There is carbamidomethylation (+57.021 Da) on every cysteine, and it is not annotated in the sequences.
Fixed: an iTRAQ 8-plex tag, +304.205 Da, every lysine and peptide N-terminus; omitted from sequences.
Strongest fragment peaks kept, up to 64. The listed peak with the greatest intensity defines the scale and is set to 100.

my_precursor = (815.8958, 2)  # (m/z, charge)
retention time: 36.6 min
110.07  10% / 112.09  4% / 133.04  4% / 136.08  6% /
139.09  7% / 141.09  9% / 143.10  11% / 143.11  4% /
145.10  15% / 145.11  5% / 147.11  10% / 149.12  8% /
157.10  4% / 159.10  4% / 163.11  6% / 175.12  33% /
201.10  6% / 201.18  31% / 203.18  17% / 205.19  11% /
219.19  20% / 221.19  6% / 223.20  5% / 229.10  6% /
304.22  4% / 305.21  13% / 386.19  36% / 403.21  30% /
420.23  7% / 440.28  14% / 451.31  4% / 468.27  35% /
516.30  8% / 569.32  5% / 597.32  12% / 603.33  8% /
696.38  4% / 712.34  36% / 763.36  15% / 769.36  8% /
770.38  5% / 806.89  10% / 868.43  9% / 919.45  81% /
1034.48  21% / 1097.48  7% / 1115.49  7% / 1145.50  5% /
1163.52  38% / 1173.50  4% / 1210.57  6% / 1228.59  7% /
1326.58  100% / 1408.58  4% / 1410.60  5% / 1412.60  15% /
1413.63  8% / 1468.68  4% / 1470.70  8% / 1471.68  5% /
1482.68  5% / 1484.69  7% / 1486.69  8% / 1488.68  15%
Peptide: YEDGVCSLPMR
Conf.: 0.99
Elemental formula: C62[13C]7H111N18[15N]O22S2
Theoretical neutral mass: 1629.7798 Da
Bonds covered: 9 of 10
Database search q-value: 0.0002
Protein match: Putative fibrillin-2-like (C7M84_002386, A0A3R7PW33)
Location: 899-909
Precursor neutral mass: 1629.777 Da
Stretches of unproven order: P9-M10
What each peak is:
  175.12 y1
  403.21 y3
  516.30 y4
  603.33 y5
  763.36 y6
  919.45 y8
  1034.48 y9
  1163.52 y10
  468.27 b1
  597.32 b2
  712.34 b3
  769.36 b4
  868.43 b5
  1115.49 b7
  1228.59 b8
  386.19 y3-NH3
  1145.50 y10-H2O
  1097.48 b7-H2O
  1210.57 b8-H2O
  440.28 a1
  569.32 a2
  806.89 precursor-H2O(2+)
  157.10 internal GV
  201.10 internal PM-CO
  229.10 internal PM
  112.09 imm. R-NH3
  133.04 imm. C(cam)
  136.08 imm. Y

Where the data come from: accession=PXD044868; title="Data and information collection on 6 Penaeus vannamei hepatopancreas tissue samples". The biological source of the sample is Penaeus vannamei. Peptides were produced with trypsin as the protease. What were the spectra measured on? Q Exactive HF.